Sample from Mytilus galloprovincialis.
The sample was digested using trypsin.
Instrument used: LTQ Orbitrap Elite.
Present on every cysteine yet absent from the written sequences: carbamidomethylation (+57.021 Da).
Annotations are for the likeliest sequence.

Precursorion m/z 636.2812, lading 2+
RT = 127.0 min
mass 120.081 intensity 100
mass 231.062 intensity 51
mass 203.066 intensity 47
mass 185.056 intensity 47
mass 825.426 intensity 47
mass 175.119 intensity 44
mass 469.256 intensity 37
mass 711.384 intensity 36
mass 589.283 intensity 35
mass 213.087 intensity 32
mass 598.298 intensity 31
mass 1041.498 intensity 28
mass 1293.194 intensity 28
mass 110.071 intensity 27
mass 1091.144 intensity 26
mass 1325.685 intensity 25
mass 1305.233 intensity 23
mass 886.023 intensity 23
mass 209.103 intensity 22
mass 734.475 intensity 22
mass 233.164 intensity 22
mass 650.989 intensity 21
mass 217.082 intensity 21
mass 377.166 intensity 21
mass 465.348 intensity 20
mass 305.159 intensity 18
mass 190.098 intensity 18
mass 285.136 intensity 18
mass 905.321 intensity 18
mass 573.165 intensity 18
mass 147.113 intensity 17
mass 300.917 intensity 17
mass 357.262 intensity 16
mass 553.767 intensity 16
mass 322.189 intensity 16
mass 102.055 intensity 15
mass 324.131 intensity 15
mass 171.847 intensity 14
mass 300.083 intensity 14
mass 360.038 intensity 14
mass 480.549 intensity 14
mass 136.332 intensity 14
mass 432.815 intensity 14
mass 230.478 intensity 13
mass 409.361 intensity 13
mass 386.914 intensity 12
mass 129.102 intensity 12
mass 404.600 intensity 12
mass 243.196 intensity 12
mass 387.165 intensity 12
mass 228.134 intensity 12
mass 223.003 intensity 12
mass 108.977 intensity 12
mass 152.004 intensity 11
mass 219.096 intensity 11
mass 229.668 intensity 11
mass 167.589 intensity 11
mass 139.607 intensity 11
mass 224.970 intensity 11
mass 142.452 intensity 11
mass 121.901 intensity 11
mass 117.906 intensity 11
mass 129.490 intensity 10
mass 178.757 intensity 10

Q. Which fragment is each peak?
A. 102.055 Imm-E; 120.081 Imm-F; 175.119 y(1); 203.066 a(2); 231.062 b(2); 300.083 b(3)-H2O; 305.159 y(2)-NH3; 322.189 y(2); 469.256 y(3); 598.298 y(4); 711.384 y(5); 825.426 y(6); 1041.498 y(8)

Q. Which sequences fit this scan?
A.
- DDSENLEFFR: very strong, 99%

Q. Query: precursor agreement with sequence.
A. With a calculated m/z of 636.2806, the error comes to +1.0 ppm.

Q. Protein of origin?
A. Armadillo repeat-containing domain-containing protein (MGAL_10B055326, A0A8B6CT71), residues 99 to 108.

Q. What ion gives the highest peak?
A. The ion observed at m/z 120.081 is Imm-F. It represents the immonium ion of phenylalanine.

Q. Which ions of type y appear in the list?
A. y1, y2, y3, y4, y5, y6 and y8.